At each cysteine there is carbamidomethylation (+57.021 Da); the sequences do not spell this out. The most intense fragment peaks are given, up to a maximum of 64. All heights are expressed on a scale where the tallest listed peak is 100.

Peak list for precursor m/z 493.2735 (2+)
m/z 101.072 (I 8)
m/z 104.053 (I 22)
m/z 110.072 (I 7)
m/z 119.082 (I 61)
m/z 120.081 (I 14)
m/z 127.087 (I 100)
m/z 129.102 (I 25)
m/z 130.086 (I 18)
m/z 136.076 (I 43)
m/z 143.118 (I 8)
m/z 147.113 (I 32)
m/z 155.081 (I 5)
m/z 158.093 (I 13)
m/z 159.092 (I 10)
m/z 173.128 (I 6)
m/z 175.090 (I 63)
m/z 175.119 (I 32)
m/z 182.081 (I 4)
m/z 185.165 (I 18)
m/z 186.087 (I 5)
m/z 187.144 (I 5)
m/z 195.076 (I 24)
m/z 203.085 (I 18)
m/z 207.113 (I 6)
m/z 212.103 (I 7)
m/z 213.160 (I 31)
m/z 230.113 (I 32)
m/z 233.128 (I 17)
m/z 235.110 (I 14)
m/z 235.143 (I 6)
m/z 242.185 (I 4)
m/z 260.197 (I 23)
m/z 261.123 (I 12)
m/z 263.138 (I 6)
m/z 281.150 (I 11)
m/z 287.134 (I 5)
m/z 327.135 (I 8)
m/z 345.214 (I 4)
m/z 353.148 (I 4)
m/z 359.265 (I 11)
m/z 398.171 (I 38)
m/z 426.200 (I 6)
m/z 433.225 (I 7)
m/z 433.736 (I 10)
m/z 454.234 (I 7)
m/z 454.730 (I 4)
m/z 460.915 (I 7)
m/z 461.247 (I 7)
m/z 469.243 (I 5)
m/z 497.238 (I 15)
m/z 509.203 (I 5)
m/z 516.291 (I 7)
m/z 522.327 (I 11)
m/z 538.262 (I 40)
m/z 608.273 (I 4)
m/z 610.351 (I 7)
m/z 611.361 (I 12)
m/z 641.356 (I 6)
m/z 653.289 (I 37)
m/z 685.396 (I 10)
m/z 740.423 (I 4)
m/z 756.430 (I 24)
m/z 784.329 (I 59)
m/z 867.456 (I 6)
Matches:
1. TQAYYVIK [0.99]
Mods: none | Formula: C47H72N10O13 | Calculated monoisotopic mass: 984.5280 Da | Bond coverage: 6 of 7 | Residues whose order the peaks leave open: T1-Q2
Assigned peaks: {"y1 +K": 147.113, "y2 +I": 260.197, "y3 +V": 359.265, "y4 +Y": 522.327, "y5 +Y": 685.396, "y6 +A": 756.430, "b2 +TQ": 230.113, "y1-H2O": 129.102, "y1-NH3": 130.086, "y2-H2O": 242.185, "y7-NH3": 867.456, "b2-H2O": 212.103, "Q immonium": 101.072, "Y immonium": 136.076}

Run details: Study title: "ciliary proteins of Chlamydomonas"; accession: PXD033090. Organism: Chlamydomonas reinhardtii. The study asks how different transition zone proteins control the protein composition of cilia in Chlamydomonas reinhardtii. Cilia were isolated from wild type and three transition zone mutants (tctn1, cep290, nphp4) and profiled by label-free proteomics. Recorded for this sample: strain: 21gr (CC-1690, mt+); genotype: wild type; material: cilia. Cleaved with trypsin. Spectra were acquired by HCD fragmentation; the instrument was Q Exactive HF.